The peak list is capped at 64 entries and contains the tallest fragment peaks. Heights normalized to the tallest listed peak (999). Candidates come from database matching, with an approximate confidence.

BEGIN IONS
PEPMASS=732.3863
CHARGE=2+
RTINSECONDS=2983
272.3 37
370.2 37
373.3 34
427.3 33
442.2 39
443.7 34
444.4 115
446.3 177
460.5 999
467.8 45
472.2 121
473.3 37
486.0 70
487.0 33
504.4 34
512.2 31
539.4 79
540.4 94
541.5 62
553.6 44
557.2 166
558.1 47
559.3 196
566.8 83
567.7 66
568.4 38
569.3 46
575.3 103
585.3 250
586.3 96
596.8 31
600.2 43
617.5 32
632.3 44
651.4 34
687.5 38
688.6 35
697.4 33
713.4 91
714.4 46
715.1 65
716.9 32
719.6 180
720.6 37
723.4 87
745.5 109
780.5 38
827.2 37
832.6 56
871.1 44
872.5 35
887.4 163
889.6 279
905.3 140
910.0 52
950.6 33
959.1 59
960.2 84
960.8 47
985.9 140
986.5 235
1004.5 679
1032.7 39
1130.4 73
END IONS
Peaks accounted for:
- 460.5: y4
- 559.3: y5
- 745.5: y6
- 889.6: y8
- 504.4: b5
- 575.3: b6
- 632.3: b7
- 905.3: b9
- 1004.5: b10
- 442.2: y4-H2O
- 872.5: y8-NH3
- 373.3: b4-H2O
- 557.2: b6-H2O
- 887.4: b9-H2O
- 986.5: b10-H2O
- 723.4: prec-H2O(2+)
- 558.1: b6-H2O M+1
Putative peptide: SFVGLAGSWVPTSR
Certainty: firm
Formula: C67H102N18O19
Precursor error: +0.8 ppm
Bonds covered: 6 of 13
Neutral mass: 1462.758 Da

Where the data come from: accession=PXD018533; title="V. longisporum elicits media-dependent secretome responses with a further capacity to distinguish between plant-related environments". Material from Verticillium longisporum was analysed. Sample details: strain: Vl43; material: culture supernatant (exoproteome); medium: simulated xylem medium; time: 4 days in test medium after 4 days pre-culture. Proteolysis: trypsin. The measurements used LTQ Orbitrap Velos as the mass spectrometer and CID for fragmentation. Fragment m/z values are accurate only to about 0.5.